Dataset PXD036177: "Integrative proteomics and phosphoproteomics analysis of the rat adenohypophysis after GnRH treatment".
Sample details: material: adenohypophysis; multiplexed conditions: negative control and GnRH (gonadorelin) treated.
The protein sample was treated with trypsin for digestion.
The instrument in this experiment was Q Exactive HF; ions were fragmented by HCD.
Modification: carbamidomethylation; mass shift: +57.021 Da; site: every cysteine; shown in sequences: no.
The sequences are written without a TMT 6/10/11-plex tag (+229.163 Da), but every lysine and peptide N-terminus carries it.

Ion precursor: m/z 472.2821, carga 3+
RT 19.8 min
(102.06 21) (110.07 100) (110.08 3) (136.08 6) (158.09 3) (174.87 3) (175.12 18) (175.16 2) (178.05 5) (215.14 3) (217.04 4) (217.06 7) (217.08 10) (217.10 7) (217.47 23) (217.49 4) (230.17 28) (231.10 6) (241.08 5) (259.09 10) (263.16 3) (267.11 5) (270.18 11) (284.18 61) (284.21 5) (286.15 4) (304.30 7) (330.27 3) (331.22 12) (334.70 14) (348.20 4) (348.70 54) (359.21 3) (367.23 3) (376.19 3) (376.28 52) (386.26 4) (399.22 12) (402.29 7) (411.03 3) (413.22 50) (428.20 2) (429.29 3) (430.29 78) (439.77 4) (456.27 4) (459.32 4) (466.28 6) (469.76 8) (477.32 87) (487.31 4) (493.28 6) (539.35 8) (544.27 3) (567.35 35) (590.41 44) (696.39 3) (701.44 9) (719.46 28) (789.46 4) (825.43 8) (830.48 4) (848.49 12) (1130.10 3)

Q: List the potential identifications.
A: TVHEELTK - 0.99

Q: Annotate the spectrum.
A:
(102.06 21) [immonium E] (110.07 100) [immonium H] (110.08 3) [?] (136.08 6) [?] (158.09 3) [?] (174.87 3) [?] (175.12 18) [?] (175.16 2) [?] (178.05 5) [?] (215.14 3) [internal LT] (217.04 4) [?] (217.06 7) [?] (217.08 10) [?] (217.10 7) [?] (217.47 23) [?] (217.49 4) [?] (230.17 28) [whole tag] (231.10 6) [internal EE-CO] (241.08 5) [internal EE-H2O] (259.09 10) [internal EE] (263.16 3) [?] (267.11 5) [internal HE] (270.18 11) [?] (284.18 61) [b3++] (284.21 5) [?] (286.15 4) [?] (304.30 7) [?] (330.27 3) [?] (331.22 12) [b1] (334.70 14) [?] (348.20 4) [?] (348.70 54) [b4++] (359.21 3) [?] (367.23 3) [?] (376.19 3) [?] (376.28 52) [y1] (386.26 4) [?] (399.22 12) [?] (402.29 7) [a2] (411.03 3) [?] (413.22 50) [b5++] (428.20 2) [?] (429.29 3) [?] (430.29 78) [b2] (439.77 4) [?] (456.27 4) [?] (459.32 4) [y2-H2O] (466.28 6) [parent-H2O+++] (469.76 8) [b6++] (477.32 87) [y2] (487.31 4) [?] (493.28 6) [y6++] (539.35 8) [a3] (544.27 3) [?] (567.35 35) [b3] (590.41 44) [y3] (696.39 3) [b4] (701.44 9) [y4-H2O] (719.46 28) [y4] (789.46 4) [?] (825.43 8) [b5] (830.48 4) [y5-H2O] (848.49 12) [y5] (1130.10 3) [?]

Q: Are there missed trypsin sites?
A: It has none.

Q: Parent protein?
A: Dedicator of cytokinesis 9 (Dock9, F1LSM8), residues 928 to 935.